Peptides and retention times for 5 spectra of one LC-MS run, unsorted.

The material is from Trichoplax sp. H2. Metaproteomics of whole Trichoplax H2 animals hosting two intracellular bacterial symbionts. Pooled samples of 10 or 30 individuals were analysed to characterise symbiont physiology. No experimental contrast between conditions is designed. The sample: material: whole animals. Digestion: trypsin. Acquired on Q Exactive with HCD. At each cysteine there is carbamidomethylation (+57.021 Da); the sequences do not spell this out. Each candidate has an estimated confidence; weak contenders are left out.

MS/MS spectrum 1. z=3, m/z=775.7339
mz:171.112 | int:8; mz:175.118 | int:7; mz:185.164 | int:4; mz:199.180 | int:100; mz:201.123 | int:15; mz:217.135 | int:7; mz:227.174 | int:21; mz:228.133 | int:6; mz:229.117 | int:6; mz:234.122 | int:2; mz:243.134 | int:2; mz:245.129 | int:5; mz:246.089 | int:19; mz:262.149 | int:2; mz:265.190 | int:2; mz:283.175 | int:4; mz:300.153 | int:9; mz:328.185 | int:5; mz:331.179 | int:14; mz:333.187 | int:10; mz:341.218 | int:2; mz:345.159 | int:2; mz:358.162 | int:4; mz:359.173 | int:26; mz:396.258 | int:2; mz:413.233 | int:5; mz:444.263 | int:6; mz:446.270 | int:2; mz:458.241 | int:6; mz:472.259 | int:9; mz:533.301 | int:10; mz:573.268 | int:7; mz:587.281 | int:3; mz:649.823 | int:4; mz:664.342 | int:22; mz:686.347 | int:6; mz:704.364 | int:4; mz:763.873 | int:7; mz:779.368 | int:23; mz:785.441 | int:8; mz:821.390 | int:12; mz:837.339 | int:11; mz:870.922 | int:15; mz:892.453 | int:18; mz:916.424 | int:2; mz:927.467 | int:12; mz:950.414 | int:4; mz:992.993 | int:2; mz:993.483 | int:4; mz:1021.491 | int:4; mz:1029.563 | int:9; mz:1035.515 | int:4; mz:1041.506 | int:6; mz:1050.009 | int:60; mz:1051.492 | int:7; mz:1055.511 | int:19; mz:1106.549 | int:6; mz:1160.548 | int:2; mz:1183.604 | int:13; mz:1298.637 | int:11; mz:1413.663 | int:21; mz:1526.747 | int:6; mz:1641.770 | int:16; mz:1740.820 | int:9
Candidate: IIGGMIVDIDDKYIDMSIASR (confidence 99%)
Annotated peaks:
mz:171.112 | int:8 | assignment:int IG; mz:175.118 | int:7 | assignment:y1; mz:185.164 | int:4 | assignment:?; mz:199.180 | int:100 | assignment:a2; mz:201.123 | int:15 | assignment:int SI; mz:217.135 | int:7 | assignment:int MI-CO; mz:227.174 | int:21 | assignment:b2; mz:228.133 | int:6 | assignment:int IGG; mz:229.117 | int:6 | assignment:int DI; mz:234.122 | int:2 | assignment:?; mz:243.134 | int:2 | assignment:?; mz:245.129 | int:5 | assignment:int MI; mz:246.089 | int:19 | assignment:int GGM; mz:262.149 | int:2 | assignment:y2; mz:265.190 | int:2 | assignment:?; mz:283.175 | int:4 | assignment:?; mz:300.153 | int:9 | assignment:?; mz:328.185 | int:5 | assignment:int IVD; mz:331.179 | int:14 | assignment:?; mz:333.187 | int:10 | assignment:y3; mz:341.218 | int:2 | assignment:b4; mz:345.159 | int:2 | assignment:?; mz:358.162 | int:4 | assignment:?; mz:359.173 | int:26 | assignment:int IGGM; mz:396.258 | int:2 | assignment:?; mz:413.233 | int:5 | assignment:?; mz:444.263 | int:6 | assignment:a5; mz:446.270 | int:2 | assignment:y4; mz:458.241 | int:6 | assignment:?; mz:472.259 | int:9 | assignment:b5; mz:533.301 | int:10 | assignment:y5; mz:573.268 | int:7 | assignment:?; mz:587.281 | int:3 | assignment:?; mz:649.823 | int:4 | assignment:y11++; mz:664.342 | int:22 | assignment:y6; mz:686.347 | int:6 | assignment:?; mz:704.364 | int:4 | assignment:?; mz:763.873 | int:7 | assignment:y13++; mz:779.368 | int:23 | assignment:y7; mz:785.441 | int:8 | assignment:?; mz:821.390 | int:12 | assignment:y14++; mz:837.339 | int:11 | assignment:?; mz:870.922 | int:15 | assignment:y15++; mz:892.453 | int:18 | assignment:y8; mz:916.424 | int:2 | assignment:?; mz:927.467 | int:12 | assignment:y16++; mz:950.414 | int:4 | assignment:?; mz:992.993 | int:2 | assignment:y17++; mz:993.483 | int:4 | assignment:?; mz:1021.491 | int:4 | assignment:y18++; mz:1029.563 | int:9 | assignment:?; mz:1035.515 | int:4 | assignment:?; mz:1041.506 | int:6 | assignment:y19-NH3++; mz:1050.009 | int:60 | assignment:y19++; mz:1051.492 | int:7 | assignment:?; mz:1055.511 | int:19 | assignment:y9; mz:1106.549 | int:6 | assignment:y20++; mz:1160.548 | int:2 | assignment:?; mz:1183.604 | int:13 | assignment:y10; mz:1298.637 | int:11 | assignment:y11; mz:1413.663 | int:21 | assignment:y12; mz:1526.747 | int:6 | assignment:y13; mz:1641.770 | int:16 | assignment:y14; mz:1740.820 | int:9 | assignment:y15
Eluted at 393.6 min

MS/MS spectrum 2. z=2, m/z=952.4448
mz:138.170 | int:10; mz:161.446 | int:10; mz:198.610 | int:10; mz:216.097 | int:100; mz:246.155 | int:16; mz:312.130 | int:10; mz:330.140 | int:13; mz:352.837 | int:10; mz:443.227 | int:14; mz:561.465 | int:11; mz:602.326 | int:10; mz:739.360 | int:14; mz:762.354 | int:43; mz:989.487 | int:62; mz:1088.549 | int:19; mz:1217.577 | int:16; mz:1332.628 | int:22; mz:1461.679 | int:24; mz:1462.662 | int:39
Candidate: NTNIEDEVNLCQEVAR (confidence 99%)
Annotated peaks:
mz:138.170 | int:10 | assignment:?; mz:161.446 | int:10 | assignment:?; mz:198.610 | int:10 | assignment:?; mz:216.097 | int:100 | assignment:b2; mz:246.155 | int:16 | assignment:y2; mz:312.130 | int:10 | assignment:b3-H2O; mz:330.140 | int:13 | assignment:b3; mz:352.837 | int:10 | assignment:?; mz:443.227 | int:14 | assignment:b4; mz:561.465 | int:11 | assignment:?; mz:602.326 | int:10 | assignment:y5; mz:739.360 | int:14 | assignment:?; mz:762.354 | int:43 | assignment:y6; mz:989.487 | int:62 | assignment:y8; mz:1088.549 | int:19 | assignment:y9; mz:1217.577 | int:16 | assignment:y10; mz:1332.628 | int:22 | assignment:y11; mz:1461.679 | int:24 | assignment:y12; mz:1462.662 | int:39 | assignment:?
Eluted at 190.5 min

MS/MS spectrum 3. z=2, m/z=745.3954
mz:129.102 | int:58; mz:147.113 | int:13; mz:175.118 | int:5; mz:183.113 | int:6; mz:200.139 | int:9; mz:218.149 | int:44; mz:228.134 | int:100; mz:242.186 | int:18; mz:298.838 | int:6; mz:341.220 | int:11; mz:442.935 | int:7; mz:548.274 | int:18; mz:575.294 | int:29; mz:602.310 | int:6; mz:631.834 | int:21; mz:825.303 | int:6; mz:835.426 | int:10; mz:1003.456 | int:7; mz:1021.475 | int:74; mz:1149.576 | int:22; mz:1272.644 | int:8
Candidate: LNIKGESTVSQDAK (confidence 99%)
Annotated peaks:
mz:129.102 | int:58 | assignment:y1-H2O; mz:147.113 | int:13 | assignment:y1; mz:175.118 | int:5 | assignment:?; mz:183.113 | int:6 | assignment:?; mz:200.139 | int:9 | assignment:a2; mz:218.149 | int:44 | assignment:y2; mz:228.134 | int:100 | assignment:b2; mz:242.186 | int:18 | assignment:int IK; mz:298.838 | int:6 | assignment:?; mz:341.220 | int:11 | assignment:b3; mz:442.935 | int:7 | assignment:?; mz:548.274 | int:18 | assignment:y5; mz:575.294 | int:29 | assignment:y11++; mz:602.310 | int:6 | assignment:?; mz:631.834 | int:21 | assignment:y12++; mz:825.303 | int:6 | assignment:?; mz:835.426 | int:10 | assignment:y8; mz:1003.456 | int:7 | assignment:y10-H2O; mz:1021.475 | int:74 | assignment:y10; mz:1149.576 | int:22 | assignment:y11; mz:1272.644 | int:8 | assignment:b12
Eluted at 63.5 min

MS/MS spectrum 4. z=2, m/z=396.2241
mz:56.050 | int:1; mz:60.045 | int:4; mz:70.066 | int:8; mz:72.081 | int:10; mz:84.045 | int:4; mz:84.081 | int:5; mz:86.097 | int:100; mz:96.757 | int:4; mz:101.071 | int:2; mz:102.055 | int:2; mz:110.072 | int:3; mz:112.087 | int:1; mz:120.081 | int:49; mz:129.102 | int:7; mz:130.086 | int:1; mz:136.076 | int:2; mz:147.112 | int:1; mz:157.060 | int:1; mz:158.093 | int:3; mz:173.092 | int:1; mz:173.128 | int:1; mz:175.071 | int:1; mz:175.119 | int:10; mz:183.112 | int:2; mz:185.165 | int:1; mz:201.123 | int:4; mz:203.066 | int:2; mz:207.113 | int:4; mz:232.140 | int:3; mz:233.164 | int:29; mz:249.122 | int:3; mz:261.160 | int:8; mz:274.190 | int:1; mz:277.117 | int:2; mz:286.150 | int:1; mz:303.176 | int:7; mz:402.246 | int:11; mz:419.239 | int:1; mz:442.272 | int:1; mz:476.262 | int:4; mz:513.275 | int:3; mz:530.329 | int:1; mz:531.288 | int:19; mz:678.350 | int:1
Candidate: LFEVAGR (confidence 99%)
Annotated peaks:
mz:56.050 | int:1 | assignment:?; mz:60.045 | int:4 | assignment:?; mz:70.066 | int:8 | assignment:?; mz:72.081 | int:10 | assignment:immonium V; mz:84.045 | int:4 | assignment:immonium E-H2O; mz:84.081 | int:5 | assignment:?; mz:86.097 | int:100 | assignment:immonium L/I; mz:96.757 | int:4 | assignment:?; mz:101.071 | int:2 | assignment:?; mz:102.055 | int:2 | assignment:immonium E; mz:110.072 | int:3 | assignment:?; mz:112.087 | int:1 | assignment:immonium R-NH3; mz:120.081 | int:49 | assignment:immonium F; mz:129.102 | int:7 | assignment:?; mz:130.086 | int:1 | assignment:?; mz:136.076 | int:2 | assignment:?; mz:147.112 | int:1 | assignment:?; mz:157.060 | int:1 | assignment:?; mz:158.093 | int:3 | assignment:y1-NH3; mz:173.092 | int:1 | assignment:?; mz:173.128 | int:1 | assignment:?; mz:175.071 | int:1 | assignment:?; mz:175.119 | int:10 | assignment:y1; mz:183.112 | int:2 | assignment:?; mz:185.165 | int:1 | assignment:?; mz:201.123 | int:4 | assignment:?; mz:203.066 | int:2 | assignment:?; mz:207.113 | int:4 | assignment:?; mz:232.140 | int:3 | assignment:y2; mz:233.164 | int:29 | assignment:a2; mz:249.122 | int:3 | assignment:int FE-CO; mz:261.160 | int:8 | assignment:b2; mz:274.190 | int:1 | assignment:?; mz:277.117 | int:2 | assignment:int FE; mz:286.150 | int:1 | assignment:y3-NH3; mz:303.176 | int:7 | assignment:y3; mz:402.246 | int:11 | assignment:y4; mz:419.239 | int:1 | assignment:?; mz:442.272 | int:1 | assignment:?; mz:476.262 | int:4 | assignment:?; mz:513.275 | int:3 | assignment:y5-H2O; mz:530.329 | int:1 | assignment:?; mz:531.288 | int:19 | assignment:y5; mz:678.350 | int:1 | assignment:y6
Eluted at 112.6 min

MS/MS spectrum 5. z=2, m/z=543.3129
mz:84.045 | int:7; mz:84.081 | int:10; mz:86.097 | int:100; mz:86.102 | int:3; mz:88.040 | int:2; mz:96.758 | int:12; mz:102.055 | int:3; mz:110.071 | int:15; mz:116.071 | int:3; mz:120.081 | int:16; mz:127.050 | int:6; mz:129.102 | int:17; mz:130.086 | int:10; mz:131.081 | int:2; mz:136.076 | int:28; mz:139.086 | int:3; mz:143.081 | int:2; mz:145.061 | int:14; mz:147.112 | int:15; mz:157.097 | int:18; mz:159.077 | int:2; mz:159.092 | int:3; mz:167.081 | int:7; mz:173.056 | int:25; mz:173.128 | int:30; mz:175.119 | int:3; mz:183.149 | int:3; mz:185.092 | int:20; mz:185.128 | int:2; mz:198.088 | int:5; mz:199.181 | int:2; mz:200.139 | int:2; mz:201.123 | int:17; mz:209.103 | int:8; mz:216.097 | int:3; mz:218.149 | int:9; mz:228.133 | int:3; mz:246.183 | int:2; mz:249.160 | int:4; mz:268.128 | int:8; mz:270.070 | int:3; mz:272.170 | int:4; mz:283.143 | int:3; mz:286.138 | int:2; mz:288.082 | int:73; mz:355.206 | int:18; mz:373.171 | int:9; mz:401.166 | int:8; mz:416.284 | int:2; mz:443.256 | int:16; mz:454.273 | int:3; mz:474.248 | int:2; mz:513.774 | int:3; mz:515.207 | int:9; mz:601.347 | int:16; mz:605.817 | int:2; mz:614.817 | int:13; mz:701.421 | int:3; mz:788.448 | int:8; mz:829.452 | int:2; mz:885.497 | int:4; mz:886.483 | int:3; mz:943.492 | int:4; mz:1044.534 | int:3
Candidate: SLPSGIDGLVK (confidence 99%)
Annotated peaks:
mz:84.045 | int:7 | assignment:?; mz:84.081 | int:10 | assignment:immonium K-NH3; mz:86.097 | int:100 | assignment:immonium L/I; mz:86.102 | int:3 | assignment:?; mz:88.040 | int:2 | assignment:immonium D; mz:96.758 | int:12 | assignment:?; mz:102.055 | int:3 | assignment:?; mz:110.071 | int:15 | assignment:?; mz:116.071 | int:3 | assignment:?; mz:120.081 | int:16 | assignment:?; mz:127.050 | int:6 | assignment:?; mz:129.102 | int:17 | assignment:y1-H2O; mz:130.086 | int:10 | assignment:y1-NH3; mz:131.081 | int:2 | assignment:?; mz:136.076 | int:28 | assignment:?; mz:139.086 | int:3 | assignment:?; mz:143.081 | int:2 | assignment:?; mz:145.061 | int:14 | assignment:?; mz:147.112 | int:15 | assignment:y1; mz:157.097 | int:18 | assignment:?; mz:159.077 | int:2 | assignment:?; mz:159.092 | int:3 | assignment:?; mz:167.081 | int:7 | assignment:?; mz:173.056 | int:25 | assignment:?; mz:173.128 | int:30 | assignment:a2; mz:175.119 | int:3 | assignment:?; mz:183.149 | int:3 | assignment:?; mz:185.092 | int:20 | assignment:?; mz:185.128 | int:2 | assignment:?; mz:198.088 | int:5 | assignment:?; mz:199.181 | int:2 | assignment:?; mz:200.139 | int:2 | assignment:?; mz:201.123 | int:17 | assignment:b2; mz:209.103 | int:8 | assignment:?; mz:216.097 | int:3 | assignment:?; mz:218.149 | int:9 | assignment:?; mz:228.133 | int:3 | assignment:?; mz:246.183 | int:2 | assignment:y2; mz:249.160 | int:4 | assignment:?; mz:268.128 | int:8 | assignment:?; mz:270.070 | int:3 | assignment:?; mz:272.170 | int:4 | assignment:?; mz:283.143 | int:3 | assignment:?; mz:286.138 | int:2 | assignment:int GID; mz:288.082 | int:73 | assignment:?; mz:355.206 | int:18 | assignment:?; mz:373.171 | int:9 | assignment:int SGID; mz:401.166 | int:8 | assignment:?; mz:416.284 | int:2 | assignment:y4; mz:443.256 | int:16 | assignment:y9++; mz:454.273 | int:3 | assignment:?; mz:474.248 | int:2 | assignment:?; mz:513.774 | int:3 | assignment:?; mz:515.207 | int:9 | assignment:?; mz:601.347 | int:16 | assignment:?; mz:605.817 | int:2 | assignment:?; mz:614.817 | int:13 | assignment:?; mz:701.421 | int:3 | assignment:y7; mz:788.448 | int:8 | assignment:y8; mz:829.452 | int:2 | assignment:?; mz:885.497 | int:4 | assignment:y9; mz:886.483 | int:3 | assignment:?; mz:943.492 | int:4 | assignment:?; mz:1044.534 | int:3 | assignment:?
Eluted at 194.0 min